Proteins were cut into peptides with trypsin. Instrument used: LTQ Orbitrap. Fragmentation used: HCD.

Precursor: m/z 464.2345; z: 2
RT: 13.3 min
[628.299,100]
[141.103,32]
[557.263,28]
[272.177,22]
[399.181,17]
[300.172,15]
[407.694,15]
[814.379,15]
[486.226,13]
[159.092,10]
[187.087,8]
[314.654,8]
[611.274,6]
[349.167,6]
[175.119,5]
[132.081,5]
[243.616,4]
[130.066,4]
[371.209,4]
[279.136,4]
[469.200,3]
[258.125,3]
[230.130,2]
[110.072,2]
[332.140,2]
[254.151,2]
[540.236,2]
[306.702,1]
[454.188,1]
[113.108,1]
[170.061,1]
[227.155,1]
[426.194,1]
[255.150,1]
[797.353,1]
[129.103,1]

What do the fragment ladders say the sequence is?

Neutral mass 926.454 Da (precursor m/z 464.2345, 2+).

y ions: C-terminus first, starting mass water plus a proton (19.018):
y1 175.119: +156.101 = R
y 349.167: +174.048 = tentatively S + S
y 486.226: +137.059 = H
y 557.263: +71.037 = A
y 628.299: +71.036 = A
y 814.379: +186.080 = W
From the last y ion up to MH+: 113.08 = L/I

b ladder as read from the N-terminus, with a proton (1.007) as the base:
b2 300.172: +299.165 = tentatively L/I + W, order unknown
b3 371.209: +71.037 = A

These steps get as far as LWAAH{174.048}R, leaving the gaps open. L is written for L/I.

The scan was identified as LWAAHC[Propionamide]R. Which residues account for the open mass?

The gap of 174.048 is C[Propionamide], calculated 174.046.
The peptide's calculated mass is 926.454 Da.

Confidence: 0.90
Marked peaks:
110.07	H immonium
159.09	W immonium
175.12	y1
230.13	int(WA-CO)
258.13	int(WA)
272.18	a2
279.14	y4²⁺
300.17	b2
314.65	y5²⁺
332.14	y2-NH3
349.17	y2
371.21	b3
399.18	y6-NH3²⁺
407.69	y6²⁺
454.19	int(AAHC[Propionamide])
469.20	y3-NH3
486.23	y3
540.24	y4-NH3
557.26	y4
611.27	y5-NH3
628.30	y5
797.35	y6-NH3
814.38	y6